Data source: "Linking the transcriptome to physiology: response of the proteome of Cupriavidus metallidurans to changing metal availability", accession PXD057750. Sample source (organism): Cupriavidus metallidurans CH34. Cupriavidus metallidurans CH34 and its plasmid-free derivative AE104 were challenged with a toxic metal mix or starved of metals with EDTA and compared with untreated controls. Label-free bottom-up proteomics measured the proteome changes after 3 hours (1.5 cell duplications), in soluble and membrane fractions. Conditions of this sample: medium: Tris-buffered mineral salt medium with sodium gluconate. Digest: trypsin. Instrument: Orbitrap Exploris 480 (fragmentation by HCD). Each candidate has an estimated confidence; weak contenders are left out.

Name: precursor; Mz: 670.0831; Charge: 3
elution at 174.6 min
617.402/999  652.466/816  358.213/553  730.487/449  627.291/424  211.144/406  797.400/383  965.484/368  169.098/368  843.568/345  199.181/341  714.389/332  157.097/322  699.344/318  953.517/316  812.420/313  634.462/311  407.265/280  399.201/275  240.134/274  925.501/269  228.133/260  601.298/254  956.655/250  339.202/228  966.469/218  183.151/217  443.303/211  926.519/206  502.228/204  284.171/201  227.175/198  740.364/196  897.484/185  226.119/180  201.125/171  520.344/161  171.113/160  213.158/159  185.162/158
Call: VGAMIEIPAAVLLLPLFLK (prob. 0.99)
Molecular formula: C98H166N20O22S | Calculated mass: 2007.2206 Da | Mass error: +3.4 ppm | Intensity explained: 41% | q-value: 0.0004 | Organism: Cupriavidus metallidurans | Measured neutral mass: 2007.227 Da | Order taken from the database: V1-G2, M4-E6, P8-A10, F17-K19
Ions assigned: 157.097 b2, 228.133 b3, 240.134 int(PAA), 339.202 int(PAAV), 358.213 int(PLF), 407.265 y3, 520.344 y4, 601.298 b6, 617.402 y5, 714.389 b7, 730.487 y6, 843.568 y7, 953.517 b10, 956.655 y8